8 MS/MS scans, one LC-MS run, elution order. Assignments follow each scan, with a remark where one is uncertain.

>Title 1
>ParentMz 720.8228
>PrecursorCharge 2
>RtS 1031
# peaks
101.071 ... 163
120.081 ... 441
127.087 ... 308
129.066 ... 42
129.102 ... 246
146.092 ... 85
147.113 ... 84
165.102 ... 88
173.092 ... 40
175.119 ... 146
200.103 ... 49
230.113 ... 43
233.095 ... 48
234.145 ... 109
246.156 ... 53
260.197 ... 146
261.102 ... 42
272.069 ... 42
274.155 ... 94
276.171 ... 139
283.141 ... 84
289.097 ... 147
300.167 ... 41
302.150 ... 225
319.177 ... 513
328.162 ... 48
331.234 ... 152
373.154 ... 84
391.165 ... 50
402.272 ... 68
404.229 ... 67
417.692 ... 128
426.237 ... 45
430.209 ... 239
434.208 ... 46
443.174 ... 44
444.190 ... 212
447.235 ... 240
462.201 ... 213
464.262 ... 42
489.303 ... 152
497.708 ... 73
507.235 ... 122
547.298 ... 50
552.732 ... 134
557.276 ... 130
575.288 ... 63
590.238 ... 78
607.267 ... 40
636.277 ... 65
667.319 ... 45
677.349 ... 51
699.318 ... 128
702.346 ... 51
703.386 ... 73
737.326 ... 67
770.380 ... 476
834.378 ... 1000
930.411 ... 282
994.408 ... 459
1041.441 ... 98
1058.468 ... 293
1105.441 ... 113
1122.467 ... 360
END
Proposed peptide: FK[+43.0058]QC[+57.0215]PTENM[+15.9949]AR 0.70 / [+43.0058]-FKQC[+57.0215]PTENM[+15.9949]AR 0.20
Fragment annotation (best match): 101.071 = imm Q; 120.081 = imm F; 175.119 = y1+; 246.156 = y2+; 261.102 = internal QC[+57.0215]-CO; 289.097 = internal QC[+57.0215]; 300.167 = internal K[+43.0058]Q; 302.150 = b2-NH3+; 319.177 = b2+; 417.692 = y7++; 430.209 = b3-NH3+; 447.235 = b3+; 497.708 = y8++; 507.235 = y4+; 552.732 = y9-H2O++; 590.238 = b4-NH3+; 607.267 = b4+; 636.277 = y5+; 737.326 = y6+; 770.380 = y7-CH4SO+; 834.378 = y7+; 930.411 = y8-CH4SO+; 994.408 = y8+; 1058.468 = y9-CH4SO+; 1105.441 = y9-NH3+; 1122.467 = y9+

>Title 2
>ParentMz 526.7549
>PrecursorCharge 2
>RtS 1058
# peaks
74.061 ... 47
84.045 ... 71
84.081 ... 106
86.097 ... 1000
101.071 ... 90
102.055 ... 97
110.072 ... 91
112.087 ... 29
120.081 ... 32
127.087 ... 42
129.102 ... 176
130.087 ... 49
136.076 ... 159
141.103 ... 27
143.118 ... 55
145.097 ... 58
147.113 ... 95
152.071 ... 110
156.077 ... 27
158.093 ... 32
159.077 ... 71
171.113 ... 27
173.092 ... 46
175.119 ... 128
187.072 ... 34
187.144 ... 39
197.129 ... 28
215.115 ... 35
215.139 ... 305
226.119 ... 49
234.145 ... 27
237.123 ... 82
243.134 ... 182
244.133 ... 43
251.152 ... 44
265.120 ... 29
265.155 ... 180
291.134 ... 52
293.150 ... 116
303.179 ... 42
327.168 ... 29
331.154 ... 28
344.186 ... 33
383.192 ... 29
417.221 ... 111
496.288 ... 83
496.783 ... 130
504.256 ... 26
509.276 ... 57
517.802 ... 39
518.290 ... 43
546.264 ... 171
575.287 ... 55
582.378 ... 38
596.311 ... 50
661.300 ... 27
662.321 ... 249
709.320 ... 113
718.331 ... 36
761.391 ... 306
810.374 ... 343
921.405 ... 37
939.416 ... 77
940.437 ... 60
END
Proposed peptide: unknown

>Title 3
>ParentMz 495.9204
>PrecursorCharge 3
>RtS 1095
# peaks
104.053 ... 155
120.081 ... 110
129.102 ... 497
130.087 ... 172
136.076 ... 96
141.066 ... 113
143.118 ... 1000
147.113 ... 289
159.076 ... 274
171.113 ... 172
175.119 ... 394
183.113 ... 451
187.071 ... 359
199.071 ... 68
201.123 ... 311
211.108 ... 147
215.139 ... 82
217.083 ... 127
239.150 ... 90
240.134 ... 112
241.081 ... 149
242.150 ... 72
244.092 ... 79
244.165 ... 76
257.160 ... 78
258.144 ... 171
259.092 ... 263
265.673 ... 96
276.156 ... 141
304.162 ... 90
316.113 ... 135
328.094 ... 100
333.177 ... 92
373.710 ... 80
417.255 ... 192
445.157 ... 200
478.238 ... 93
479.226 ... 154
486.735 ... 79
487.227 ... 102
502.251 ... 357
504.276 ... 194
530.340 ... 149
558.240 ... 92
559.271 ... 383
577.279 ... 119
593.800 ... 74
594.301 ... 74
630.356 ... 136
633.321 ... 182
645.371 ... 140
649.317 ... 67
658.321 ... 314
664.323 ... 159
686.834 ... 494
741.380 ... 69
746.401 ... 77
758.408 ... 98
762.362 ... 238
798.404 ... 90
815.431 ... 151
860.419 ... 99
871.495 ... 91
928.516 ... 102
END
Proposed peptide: IGEEE[+57.0215]IQKPEEK 0.25 / IGEE[+57.0215]EIQKPEEK 0.25 / IGEEEIQKPE[+57.0215]EK 0.15
Fragment annotation (best match): 129.102 = y1-H2O+; 130.087 = y1-NH3+; 143.118 = a2+; 147.113 = y1+; 171.113 = b2+; 258.144 = y2-H2O+; 276.156 = y2+; 316.113 = internal GEE; 445.157 = internal EEE[+57.0215]; 502.251 = y4+; 558.240 = internal EEE[+57.0215]I; 593.800 = y9++; 594.301 = y9++ M+1; 649.317 = y10-H2O++; 658.321 = y10++; 686.834 = y11++; 741.380 = y6-NH3+; 758.408 = y6+; 871.495 = y7+

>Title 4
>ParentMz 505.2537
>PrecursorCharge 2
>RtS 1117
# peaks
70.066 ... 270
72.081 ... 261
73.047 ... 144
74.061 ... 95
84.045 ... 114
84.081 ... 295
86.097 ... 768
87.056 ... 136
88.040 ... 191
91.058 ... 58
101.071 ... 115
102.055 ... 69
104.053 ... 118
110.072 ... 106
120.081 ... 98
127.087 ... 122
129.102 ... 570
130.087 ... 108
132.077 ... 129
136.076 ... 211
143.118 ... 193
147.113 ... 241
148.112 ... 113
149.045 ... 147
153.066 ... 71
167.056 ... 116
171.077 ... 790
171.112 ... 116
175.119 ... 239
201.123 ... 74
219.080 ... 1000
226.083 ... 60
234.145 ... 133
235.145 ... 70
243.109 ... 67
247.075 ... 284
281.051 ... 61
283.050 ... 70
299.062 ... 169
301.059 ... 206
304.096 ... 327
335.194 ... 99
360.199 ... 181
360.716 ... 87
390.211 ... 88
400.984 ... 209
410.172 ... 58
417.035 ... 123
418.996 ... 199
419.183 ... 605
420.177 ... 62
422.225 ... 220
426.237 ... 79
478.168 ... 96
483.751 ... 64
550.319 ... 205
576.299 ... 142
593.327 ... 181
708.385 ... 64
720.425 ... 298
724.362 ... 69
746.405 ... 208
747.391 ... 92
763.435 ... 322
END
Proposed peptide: DMGIK[+43.0058]STSK 0.90
Fragment annotation: 74.061 = imm T; 84.081 = imm K-NH3; 86.097 = imm L/I; 88.040 = a1+; 104.053 = imm M; 129.102 = y1-H2O+; 130.087 = y1-NH3+; 147.113 = y1+; 219.080 = a2+; 234.145 = y2+; 247.075 = b2+; 304.096 = b3+; 335.194 = y3+; 422.225 = y4+; 576.299 = y5-NH3+; 593.327 = y5+; 746.405 = y7-NH3+; 763.435 = y7+

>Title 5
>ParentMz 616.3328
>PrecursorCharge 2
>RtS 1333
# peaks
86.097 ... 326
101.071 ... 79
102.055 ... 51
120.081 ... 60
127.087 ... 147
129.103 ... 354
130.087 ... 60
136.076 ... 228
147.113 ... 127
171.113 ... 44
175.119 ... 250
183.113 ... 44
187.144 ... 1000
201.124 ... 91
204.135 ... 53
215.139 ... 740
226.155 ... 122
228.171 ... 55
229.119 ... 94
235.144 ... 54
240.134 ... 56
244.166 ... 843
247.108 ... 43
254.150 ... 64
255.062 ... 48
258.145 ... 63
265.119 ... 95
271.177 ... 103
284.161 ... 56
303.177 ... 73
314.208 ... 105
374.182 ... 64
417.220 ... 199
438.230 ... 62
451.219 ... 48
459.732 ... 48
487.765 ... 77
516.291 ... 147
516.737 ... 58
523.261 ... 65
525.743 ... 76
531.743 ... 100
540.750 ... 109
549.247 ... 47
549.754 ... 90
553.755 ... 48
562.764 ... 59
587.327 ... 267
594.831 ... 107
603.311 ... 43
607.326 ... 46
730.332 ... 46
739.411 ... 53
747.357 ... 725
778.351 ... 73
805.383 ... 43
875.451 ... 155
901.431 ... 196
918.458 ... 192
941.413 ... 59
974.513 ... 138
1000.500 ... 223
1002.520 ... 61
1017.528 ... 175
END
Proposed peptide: TIVK[+43.0058]C[+57.0215]AVNQR 0.90
Fragment annotation: 86.097 = imm L/I; 101.071 = imm Q; 171.113 = internal AV; 175.119 = y1+; 187.144 = a2+; 215.139 = b2+; 271.177 = internal VK[+43.0058]; 303.177 = y2+; 314.208 = b3+; 374.182 = y6++; 417.220 = y3+; 451.219 = y7-NH3++; 459.732 = y7++; 516.291 = y4+; 587.327 = y5+; 607.326 = p-H2O++; 730.332 = y6-NH3+; 747.357 = y6+; 901.431 = y7-NH3+; 918.458 = y7+; 1000.500 = y8-NH3+; 1017.528 = y8+

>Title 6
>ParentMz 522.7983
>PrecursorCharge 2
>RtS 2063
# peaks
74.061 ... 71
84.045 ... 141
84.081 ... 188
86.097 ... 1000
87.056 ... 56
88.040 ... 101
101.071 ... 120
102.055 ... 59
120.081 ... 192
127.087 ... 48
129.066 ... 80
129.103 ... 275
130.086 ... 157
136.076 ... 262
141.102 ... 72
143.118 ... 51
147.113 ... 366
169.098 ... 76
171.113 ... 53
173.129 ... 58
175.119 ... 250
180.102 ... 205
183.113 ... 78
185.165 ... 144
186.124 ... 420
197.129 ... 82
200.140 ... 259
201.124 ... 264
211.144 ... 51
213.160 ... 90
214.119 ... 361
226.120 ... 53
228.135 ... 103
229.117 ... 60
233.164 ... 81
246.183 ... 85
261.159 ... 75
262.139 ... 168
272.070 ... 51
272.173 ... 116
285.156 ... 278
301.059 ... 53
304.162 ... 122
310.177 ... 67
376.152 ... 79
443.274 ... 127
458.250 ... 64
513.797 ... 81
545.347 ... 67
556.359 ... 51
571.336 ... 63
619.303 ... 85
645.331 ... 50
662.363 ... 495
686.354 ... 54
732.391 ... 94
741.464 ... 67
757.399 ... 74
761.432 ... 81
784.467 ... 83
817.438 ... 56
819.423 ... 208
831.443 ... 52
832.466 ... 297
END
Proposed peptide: LM[+15.9949]DLLPK[+43.0058]R 0.60
Fragment annotation: 86.097 = imm L/I; 88.040 = imm D; 175.119 = y1+; 197.129 = b2-CH4SO+; 376.152 = b3+; 443.274 = y3+; 513.797 = p-H2O++; 556.359 = y4+; 784.467 = y6+

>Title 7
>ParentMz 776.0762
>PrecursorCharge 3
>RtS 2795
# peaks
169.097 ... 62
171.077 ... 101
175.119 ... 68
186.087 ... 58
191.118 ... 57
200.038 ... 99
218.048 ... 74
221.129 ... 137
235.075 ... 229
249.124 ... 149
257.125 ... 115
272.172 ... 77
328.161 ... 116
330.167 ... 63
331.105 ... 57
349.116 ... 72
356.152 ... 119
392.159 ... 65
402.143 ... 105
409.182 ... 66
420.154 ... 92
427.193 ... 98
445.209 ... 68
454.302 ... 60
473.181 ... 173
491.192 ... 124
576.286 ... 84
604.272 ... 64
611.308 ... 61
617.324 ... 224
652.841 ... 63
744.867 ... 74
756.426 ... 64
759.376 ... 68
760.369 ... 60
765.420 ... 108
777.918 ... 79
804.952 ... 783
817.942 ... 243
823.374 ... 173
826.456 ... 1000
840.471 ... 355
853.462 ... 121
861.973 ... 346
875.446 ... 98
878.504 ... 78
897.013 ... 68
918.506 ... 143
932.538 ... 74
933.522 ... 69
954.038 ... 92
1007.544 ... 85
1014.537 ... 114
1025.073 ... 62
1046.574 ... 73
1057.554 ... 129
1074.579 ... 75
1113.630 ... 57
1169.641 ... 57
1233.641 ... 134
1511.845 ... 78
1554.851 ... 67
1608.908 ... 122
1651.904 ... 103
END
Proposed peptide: SM[+15.9949]GGAAIAPPTSLVEKDK[+43.0058]ELPR 0.15 / SM[+15.9949]GGAAIAPPTSLVEK[+43.0058]DKELPR 0.10
Fragment annotation (best match): 169.097 = internal AP; 171.077 = b2-CH4SO+; 175.119 = y1+; 186.087 = internal GGA; 235.075 = b2+; 257.125 = internal GGAA; 272.172 = y2+; 331.105 = b4-H2O+; 349.116 = b4+; 392.159 = a5+; 402.143 = b5-H2O+; 420.154 = b5+; 427.193 = b6-CH4SO+; 473.181 = b6-H2O+; 491.192 = b6+; 604.272 = b7+; 817.942 = y14-NH3++; 826.456 = y14++; 853.462 = y15-NH3++; 861.973 = y15++; 918.506 = y16++; 954.038 = y17++; 1046.574 = y20++; 1057.554 = y8+; 1554.851 = y13+; 1651.904 = y14+

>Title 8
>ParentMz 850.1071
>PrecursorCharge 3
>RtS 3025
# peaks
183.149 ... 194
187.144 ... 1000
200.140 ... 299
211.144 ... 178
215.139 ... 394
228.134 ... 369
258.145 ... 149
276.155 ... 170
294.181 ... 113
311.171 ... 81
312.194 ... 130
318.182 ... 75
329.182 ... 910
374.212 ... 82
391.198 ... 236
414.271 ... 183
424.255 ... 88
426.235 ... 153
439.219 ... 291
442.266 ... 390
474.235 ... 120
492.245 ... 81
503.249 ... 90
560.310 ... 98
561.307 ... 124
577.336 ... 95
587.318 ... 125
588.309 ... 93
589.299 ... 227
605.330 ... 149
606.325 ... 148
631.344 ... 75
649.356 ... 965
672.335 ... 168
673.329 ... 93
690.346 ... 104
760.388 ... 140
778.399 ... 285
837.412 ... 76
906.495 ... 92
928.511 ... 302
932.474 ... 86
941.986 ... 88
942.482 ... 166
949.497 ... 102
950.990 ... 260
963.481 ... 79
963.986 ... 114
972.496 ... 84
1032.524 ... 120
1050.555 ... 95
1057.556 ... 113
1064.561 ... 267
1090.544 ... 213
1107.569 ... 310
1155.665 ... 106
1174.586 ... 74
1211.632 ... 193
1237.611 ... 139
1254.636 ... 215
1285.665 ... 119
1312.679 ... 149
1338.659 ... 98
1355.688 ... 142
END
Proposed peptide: TINLYPLTNYTFGTK[+43.0058]EPLYEK 0.90
Fragment annotation: 183.149 = internal PL-CO; 187.144 = a2+; 200.140 = internal IN-CO; 211.144 = internal PL; 215.139 = b2+; 228.134 = internal IN; 258.145 = y2-H2O+; 276.155 = y2+; 294.181 = internal PLT-H2O; 311.171 = b3-H2O+; 312.194 = internal PLT; 329.182 = b3+; 391.198 = internal NLY; 414.271 = a4+; 424.255 = b4-H2O+; 426.235 = internal PLTN; 439.219 = y3+; 442.266 = b4+; 492.245 = internal LTNY; 503.249 = internal EPLY; 577.336 = a5+; 587.318 = b5-H2O+; 588.309 = b5-NH3+; 589.299 = internal PLTNY; 605.330 = b5+; 631.344 = y5-H2O+; 649.356 = y5+; 690.346 = internal PLTNYT; 760.388 = y6-H2O+; 778.399 = y6+; 932.474 = y7-NH3+; 949.497 = y7+; 963.481 = y16-H2O++; 963.986 = y16-NH3++; 972.496 = y16++; 1050.555 = y8+; 1090.544 = y9-NH3+; 1107.569 = y9+; 1237.611 = y10-NH3+; 1254.636 = y10+; 1338.659 = y11-NH3+; 1355.688 = y11+

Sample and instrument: The sample was taken from Homo sapiens. Recorded for this sample: treatment: bait: biotinylated LINC00955 RNA probe. Digestion of the proteins employed trypsin. Spectra were recorded on Q Exactive HF using HCD fragmentation.